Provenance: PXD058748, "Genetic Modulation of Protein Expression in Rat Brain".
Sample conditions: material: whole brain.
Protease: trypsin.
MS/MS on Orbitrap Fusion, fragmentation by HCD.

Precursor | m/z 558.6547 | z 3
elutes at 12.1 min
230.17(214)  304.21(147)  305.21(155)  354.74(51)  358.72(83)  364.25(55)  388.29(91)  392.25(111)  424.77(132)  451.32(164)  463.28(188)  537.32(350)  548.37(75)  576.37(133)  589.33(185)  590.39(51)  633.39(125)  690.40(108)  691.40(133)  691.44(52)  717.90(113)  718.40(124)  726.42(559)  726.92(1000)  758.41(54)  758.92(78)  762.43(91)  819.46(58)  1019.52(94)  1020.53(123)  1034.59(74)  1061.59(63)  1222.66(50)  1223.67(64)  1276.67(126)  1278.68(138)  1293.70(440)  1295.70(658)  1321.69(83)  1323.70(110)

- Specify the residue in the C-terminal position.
  Residue: lysine (K).

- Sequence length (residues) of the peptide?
  The peptide has 10 residues.

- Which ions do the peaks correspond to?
  537.32,p-CH4SO+++
463.28,b2
451.32,y1
305.21,intact tag
304.21,y2++
576.37,b3
633.39,b4
392.25,b1
762.43,b5
548.37,a3
1034.59,y7-CH4SO
819.46,b6
364.25,a1
691.44,y3-NH3
590.39,y2-NH3
354.74,y3++

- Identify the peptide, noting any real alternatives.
  (tmtpro)-SAIGEGM(ox)TRK(tmtpro)
How sure: 0.99

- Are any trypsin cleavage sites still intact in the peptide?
  1, namely after R9.

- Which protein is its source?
  V-type proton ATPase subunit B, brain isoform (Atp6v1b2, P62815), residues 404 to 413 (shared; other genes: 1).